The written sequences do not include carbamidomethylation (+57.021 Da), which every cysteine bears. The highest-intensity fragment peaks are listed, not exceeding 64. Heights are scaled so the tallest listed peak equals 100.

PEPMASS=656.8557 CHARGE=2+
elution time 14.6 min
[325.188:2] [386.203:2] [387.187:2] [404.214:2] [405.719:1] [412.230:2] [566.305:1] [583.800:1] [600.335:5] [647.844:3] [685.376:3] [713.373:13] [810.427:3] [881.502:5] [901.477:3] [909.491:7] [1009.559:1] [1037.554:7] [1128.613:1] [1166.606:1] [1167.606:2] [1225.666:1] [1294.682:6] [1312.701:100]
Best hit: SPARPGFPVQEK - 99%
Chemical formula: C59H93N17O17 | Calculated monoisotopic mass: 1311.6935 Da | Matched intensity: 95% | Bonds covered: 9 of 11 | Protein's organism: Mus musculus | Order not shown by the fragments: A3-R4, P5-G6
Peaks accounted for: 404.214 y3+, 600.335 y5+, 901.477 y8+, 1128.613 y10+, 1225.666 y11+, 412.230 b4+, 566.305 b6+, 713.373 b7+, 810.427 b8+, 405.719 b8++, 909.491 b9+, 1037.554 b10+, 1166.606 b11+, 583.800 b11++, 386.203 y3-H2O+, 387.187 y3-NH3+, 685.376 a7+, 881.502 a9+, 1009.559 a10+, 647.844 precursor-H2O++, 1312.701 precursor+, 325.188 internal-PVQ

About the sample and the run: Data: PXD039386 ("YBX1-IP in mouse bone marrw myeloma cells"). Organism: Mus musculus. Experimental condition: material: bone marrow myeloma cells; treatment: immunoprecipitation with anti-YBX1 antibody; extract: YBX1 immunoprecipitate, in-gel trypsin digest. The protein sample was treated with trypsin for digestion. How were the spectra acquired? On Q Exactive HF, using CID.